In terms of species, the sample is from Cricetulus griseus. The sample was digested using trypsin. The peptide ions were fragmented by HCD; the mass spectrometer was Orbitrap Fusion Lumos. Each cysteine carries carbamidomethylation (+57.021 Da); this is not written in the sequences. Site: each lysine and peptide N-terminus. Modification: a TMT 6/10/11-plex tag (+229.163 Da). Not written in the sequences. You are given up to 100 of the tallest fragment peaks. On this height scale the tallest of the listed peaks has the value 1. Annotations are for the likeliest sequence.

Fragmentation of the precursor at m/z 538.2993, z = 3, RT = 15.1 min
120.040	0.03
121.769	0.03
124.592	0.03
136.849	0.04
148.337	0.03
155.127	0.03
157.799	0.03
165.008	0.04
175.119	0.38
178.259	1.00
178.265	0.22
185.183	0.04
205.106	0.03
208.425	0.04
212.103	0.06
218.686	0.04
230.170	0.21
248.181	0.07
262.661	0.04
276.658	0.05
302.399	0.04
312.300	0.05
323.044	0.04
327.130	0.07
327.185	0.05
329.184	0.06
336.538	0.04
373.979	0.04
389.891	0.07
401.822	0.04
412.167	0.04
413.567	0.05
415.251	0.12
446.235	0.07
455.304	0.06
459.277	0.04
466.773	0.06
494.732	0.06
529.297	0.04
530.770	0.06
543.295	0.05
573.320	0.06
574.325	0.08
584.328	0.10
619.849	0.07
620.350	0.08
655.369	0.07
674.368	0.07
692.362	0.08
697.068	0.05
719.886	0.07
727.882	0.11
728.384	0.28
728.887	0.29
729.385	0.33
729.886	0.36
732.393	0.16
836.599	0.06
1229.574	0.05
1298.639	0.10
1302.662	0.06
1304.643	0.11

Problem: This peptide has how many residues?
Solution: Number of residues: 10.

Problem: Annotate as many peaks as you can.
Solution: 175.12 y1, 230.17 tag ion, 276.66 b3++, 415.25 b2, 446.24 y4, 466.77 y6++, 584.33 b6++, 619.85 b7++, 620.35 b7++ M+1, 655.37 b8++, 719.89 b9++

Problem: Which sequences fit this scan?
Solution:
1. GQHEKEAAER (99%)

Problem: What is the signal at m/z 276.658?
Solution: m/z 276.658 is identified as b3++, representing the first 3 residues (GQH), charge 2+.

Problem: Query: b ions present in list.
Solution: b2, b3, b6, b7, b8 and b9.

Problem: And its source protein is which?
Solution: PC4 and SFRS1-interacting protein (Psip1, A0A061IJB5), residues 304 to 313.